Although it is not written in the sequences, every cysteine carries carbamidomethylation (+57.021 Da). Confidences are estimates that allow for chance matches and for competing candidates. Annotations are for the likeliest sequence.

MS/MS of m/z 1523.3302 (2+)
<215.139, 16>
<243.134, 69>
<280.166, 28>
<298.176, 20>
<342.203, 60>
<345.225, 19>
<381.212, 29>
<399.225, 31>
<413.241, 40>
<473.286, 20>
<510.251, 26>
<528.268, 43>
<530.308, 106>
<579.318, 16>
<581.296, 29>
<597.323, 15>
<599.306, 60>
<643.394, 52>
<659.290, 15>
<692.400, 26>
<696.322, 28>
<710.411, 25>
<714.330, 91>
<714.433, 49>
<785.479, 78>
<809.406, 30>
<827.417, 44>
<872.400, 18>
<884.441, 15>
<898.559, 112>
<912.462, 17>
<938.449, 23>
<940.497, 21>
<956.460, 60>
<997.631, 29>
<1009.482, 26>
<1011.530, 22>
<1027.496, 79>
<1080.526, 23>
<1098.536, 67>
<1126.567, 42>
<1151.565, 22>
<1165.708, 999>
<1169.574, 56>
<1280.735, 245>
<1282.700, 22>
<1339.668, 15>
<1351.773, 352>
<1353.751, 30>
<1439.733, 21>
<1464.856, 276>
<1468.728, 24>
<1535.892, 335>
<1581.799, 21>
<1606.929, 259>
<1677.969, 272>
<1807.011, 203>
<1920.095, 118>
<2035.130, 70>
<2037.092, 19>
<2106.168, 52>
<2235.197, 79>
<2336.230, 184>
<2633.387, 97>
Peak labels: 345.225 [y3 +GIR]; 473.286 [y5 +GA]; 530.308 [y6 +G]; 643.394 [y7 +L]; 714.433 [y8 +A]; 898.559 [y10 +LA]; 997.631 [y11 +V]; 1165.708 [y13 +PA]; 1280.735 [y14 +D]; 1351.773 [y15 +A]; 1464.856 [y16 +L]; 1535.892 [y17 +A]; 1606.929 [y18 +A]; 1677.969 [y19 +A]; 1807.011 [y20 +E]; 1920.095 [y21 +L]; 2035.130 [y22 +D]; 2106.168 [y23 +A]; 2235.197 [y24 +E]; 2336.230 [y25 +T]; 2633.387 [y28 +PSI]; 243.134 [b2 +LE]; 342.203 [b3 +V]; 413.241 [b4 +A]; 597.323 [b6 +PS]; 710.411 [b7 +I]; 940.497 [b9 +TE]; 1011.530 [b10 +A]; 1126.567 [b11 +D]; 1439.733 [b14 +LEA]; 1581.799 [b16 +AA]; 579.318 [b6-H2O]; 692.400 [b7-H2O]; 215.139 [a2]; 280.166 [int PSI-H2O]; 298.176 [int PSI]; 399.225 [int PSIT]; 528.268 [int PSITE]; 599.306 [int PSITEA]
Best match: LEVAPSITEADLEAAALADPAVLAALGGAGIR (prob. 0.99)
Monoisotopic mass: 3044.6394 Da; Matched intensity: 84%; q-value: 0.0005; Organism: Streptomyces rimosus; Stretches of unproven order: L1-E2, P5-S6, P20-A21, L23-A24, G28-A29, G30-R32

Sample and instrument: The biological source of the sample is Streptomyces rimosus subsp. rimosus. The sample: material: cells. Digestion protease: trypsin. Acquisition instrument: Q Exactive HF. Multiply charged fragments may be listed at their singly charged m/z, since the data were charge-deconvoluted.